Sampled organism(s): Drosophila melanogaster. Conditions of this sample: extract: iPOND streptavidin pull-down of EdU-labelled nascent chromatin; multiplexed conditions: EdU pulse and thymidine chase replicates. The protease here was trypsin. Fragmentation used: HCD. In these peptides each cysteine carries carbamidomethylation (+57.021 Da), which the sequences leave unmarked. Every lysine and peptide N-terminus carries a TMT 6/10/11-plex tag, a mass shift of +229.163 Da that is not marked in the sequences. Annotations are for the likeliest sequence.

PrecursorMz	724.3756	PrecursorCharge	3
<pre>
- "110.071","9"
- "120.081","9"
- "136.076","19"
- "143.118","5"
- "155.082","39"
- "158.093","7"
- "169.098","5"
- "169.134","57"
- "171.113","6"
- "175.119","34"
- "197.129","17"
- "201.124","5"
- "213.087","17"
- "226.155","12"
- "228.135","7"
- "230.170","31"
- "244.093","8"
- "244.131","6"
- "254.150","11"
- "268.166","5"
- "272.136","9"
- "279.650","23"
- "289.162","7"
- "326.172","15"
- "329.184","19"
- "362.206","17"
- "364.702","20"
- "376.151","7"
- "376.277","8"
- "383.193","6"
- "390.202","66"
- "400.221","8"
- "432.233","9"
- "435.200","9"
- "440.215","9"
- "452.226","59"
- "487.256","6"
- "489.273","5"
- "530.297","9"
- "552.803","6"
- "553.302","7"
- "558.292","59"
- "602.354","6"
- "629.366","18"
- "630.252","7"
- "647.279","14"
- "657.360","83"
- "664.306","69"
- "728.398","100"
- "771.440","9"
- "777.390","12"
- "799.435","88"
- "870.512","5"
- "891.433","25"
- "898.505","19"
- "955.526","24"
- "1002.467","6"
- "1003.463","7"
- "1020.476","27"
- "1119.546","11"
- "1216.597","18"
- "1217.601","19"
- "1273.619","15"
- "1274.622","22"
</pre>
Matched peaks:
| m/z | ion |
|---|---|
| 175.119 | y1 +R |
| 289.162 | y2 +N |
| 452.226 | y3 +Y |
| 664.306 | y5 +PD |
| 777.390 | y6 +L |
| 891.433 | y7 +N |
| 1020.476 | y8 +E |
| 1119.546 | y9 +V |
| 1216.597 | y10 +P |
| 1273.619 | y11 +G |
| 390.202 | b1 +C |
| 487.256 | b2 +P |
| 558.292 | b3 +A |
| 657.360 | b4 +V |
| 728.398 | b5 +A |
| 799.435 | b6 +A |
| 898.505 | b7 +V |
| 955.526 | b8 +G |
| 158.093 | y1-NH3 |
| 272.136 | y2-NH3 |
| 435.200 | y3-NH3 |
| 647.279 | y5-NH3 |
| 1002.467 | y8-H2O |
| 362.206 | a1 |
| 530.297 | a3 |
| 629.366 | a4 |
| 771.440 | a6 |
| 870.512 | a7 |
| 143.118 | int AV-CO |
| 155.082 | int GP |
| 169.098 | int PA |
| 169.134 | int PV-CO |
| 171.113 | int AV |
| 197.129 | int PV |
| 213.087 | int PD |
| 228.135 | int NL |
| 244.093 | int EN |
| 254.150 | int VGP |
| 268.166 | int PAV |
| 326.172 | int PVE |
| 376.151 | int PDY |
| 383.193 | int GPVE |
| 440.215 | int PVEN |
| 553.302 | int PVENL |
| 136.076 | immonium Y |
| 230.170 | intact tag |
| 1003.463 | y8-H2O 13C |
| 1217.601 | y10 13C |
| 1274.622 | y11 13C |
Hits: {"CPAVAAVGPVENLPDYNR": "99%"}
Bond coverage: 16 of 17 | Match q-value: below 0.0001 | Protein: Mitochondrial-processing peptidase subunit beta (UQCR-C1, Q9VFF0) | Position in protein: 443-460